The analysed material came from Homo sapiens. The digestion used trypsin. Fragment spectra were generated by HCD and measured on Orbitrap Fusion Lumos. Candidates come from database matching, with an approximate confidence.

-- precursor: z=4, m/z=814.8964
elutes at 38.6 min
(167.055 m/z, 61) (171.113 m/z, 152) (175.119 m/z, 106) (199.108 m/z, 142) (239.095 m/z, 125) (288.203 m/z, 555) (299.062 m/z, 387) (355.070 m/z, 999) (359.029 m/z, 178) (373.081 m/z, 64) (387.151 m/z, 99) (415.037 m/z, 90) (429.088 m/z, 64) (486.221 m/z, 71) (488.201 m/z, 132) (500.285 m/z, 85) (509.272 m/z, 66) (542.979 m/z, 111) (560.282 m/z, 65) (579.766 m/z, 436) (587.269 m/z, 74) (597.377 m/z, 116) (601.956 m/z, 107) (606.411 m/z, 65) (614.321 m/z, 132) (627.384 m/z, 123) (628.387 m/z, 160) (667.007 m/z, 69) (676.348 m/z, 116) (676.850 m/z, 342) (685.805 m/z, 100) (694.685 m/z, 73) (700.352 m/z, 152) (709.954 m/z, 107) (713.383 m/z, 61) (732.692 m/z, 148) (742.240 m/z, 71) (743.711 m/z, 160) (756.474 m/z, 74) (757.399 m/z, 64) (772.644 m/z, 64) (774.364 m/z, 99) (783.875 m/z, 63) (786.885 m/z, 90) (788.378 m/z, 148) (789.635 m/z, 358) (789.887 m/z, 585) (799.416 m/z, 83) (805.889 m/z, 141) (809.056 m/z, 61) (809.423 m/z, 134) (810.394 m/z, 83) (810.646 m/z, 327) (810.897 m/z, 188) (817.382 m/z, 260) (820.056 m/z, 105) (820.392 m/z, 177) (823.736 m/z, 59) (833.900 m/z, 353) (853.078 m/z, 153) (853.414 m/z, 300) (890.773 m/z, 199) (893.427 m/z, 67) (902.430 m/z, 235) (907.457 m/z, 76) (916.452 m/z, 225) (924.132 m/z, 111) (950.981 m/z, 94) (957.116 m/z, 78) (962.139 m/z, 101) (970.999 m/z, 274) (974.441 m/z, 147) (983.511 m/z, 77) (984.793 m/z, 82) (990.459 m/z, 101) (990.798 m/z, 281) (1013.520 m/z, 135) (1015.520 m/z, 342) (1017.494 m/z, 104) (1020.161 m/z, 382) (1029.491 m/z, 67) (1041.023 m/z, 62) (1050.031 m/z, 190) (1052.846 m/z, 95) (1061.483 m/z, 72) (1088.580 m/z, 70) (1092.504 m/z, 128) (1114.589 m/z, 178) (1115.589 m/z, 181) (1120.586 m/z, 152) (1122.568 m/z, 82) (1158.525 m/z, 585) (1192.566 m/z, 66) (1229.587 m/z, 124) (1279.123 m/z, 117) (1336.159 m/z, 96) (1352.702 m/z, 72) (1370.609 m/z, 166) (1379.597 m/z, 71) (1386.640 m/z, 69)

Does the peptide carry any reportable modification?
Reportable modification: yes; propionamide on C24.

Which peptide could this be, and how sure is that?
TPSSDVLVFDYTKHPAKPDPSGEC[Propionamide]NPDLR [probable, 90%]

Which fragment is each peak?
175.12: y1 | 288.20: y2 | 500.29: y4 | 614.32: y5 | 788.38: y6 | 974.44: y8 | 1158.53: y10 | 579.77: y10++ | 1370.61: y12 | 685.81: y12++ | 833.90: y15++ | 902.43: y16++ | 601.96: y16+++ | 1229.59: y21++ | 820.06: y21+++ | 1279.12: y22++ | 853.08: y22+++ | 890.77: y23+++ | 962.14: y25+++ | 1020.16: y27+++ | 789.64: y28++++ | 199.11: b2 | 488.20: b5 | 587.27: b6 | 700.35: b7 | 799.42: b8 | 1050.03: b19++ | 823.74: b23+++ | 990.46: b27+++ | 893.43: y16-H2O++ | 786.89: b14-H2O++ | 983.51: b18-H2O++ | 1041.02: b19-H2O++ | 171.11: a2 | 810.39: precursor-H2O++++ | 810.65: precursor-NH3++++ | 387.15: int. PSSD | 486.22: int. PSSDV | 509.27: int. PAKPD | 789.89: y28++++ isotope | 810.90: precursor-NH3++++ isotope | 820.39: y21+++ isotope | 853.41: y22+++ isotope | 990.80: b27+++ isotope